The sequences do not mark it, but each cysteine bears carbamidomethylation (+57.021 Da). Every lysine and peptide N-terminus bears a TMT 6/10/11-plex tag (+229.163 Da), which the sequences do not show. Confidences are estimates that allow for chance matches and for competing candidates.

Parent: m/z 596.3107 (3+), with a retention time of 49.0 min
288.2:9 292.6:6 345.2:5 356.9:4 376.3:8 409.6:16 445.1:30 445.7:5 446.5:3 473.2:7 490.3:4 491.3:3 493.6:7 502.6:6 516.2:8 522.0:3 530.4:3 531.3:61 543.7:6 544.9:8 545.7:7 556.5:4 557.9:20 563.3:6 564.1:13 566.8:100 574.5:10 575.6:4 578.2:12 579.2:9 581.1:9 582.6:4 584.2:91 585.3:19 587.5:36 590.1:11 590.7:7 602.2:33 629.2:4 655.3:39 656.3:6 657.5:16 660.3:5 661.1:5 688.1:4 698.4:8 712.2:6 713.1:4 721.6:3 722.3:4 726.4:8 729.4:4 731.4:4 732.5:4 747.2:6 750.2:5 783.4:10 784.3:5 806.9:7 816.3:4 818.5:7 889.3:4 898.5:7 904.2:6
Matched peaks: {"288.2": "y2", "345.2": "y3", "531.3": "b3 or b9^2", "557.9": "b10-18^2", "566.8": "b10^2", "584.2": "y6", "602.2": "b11^2", "655.3": "y7", "656.3": "y7 M+1", "726.4": "y8", "729.4": "b5-18", "783.4": "y9", "784.3": "y9 M+1", "806.9": "b16^2", "818.5": "b6", "898.5": "y10"}
Best match: ETASEAADGAAPAAGLR
How sure: confident
Also possible: -
Modifications: only the fixed ones; Theoretical neutral mass: 1785.9060 Da; Precursor error: +2.4 ppm; Explained intensity: 53%; Source protein: Nucleoprotein TPR (Tpr, F6ZDS4); Protein positions: 37-53; Taxon: Mus musculus

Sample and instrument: The study covers Homo sapiens and Mus musculus. Sample conditions: material: hippocampus; tmt channels: Ubqln2 knockout and wild type littermates mixed; method: TMT10-plex SPS-MS3, Orbitrap Fusion; fraction: 4. Proteolysis was carried out with trypsin. The fragmentation method was CID. The fragment scans are low resolution (about ±0.5 m/z).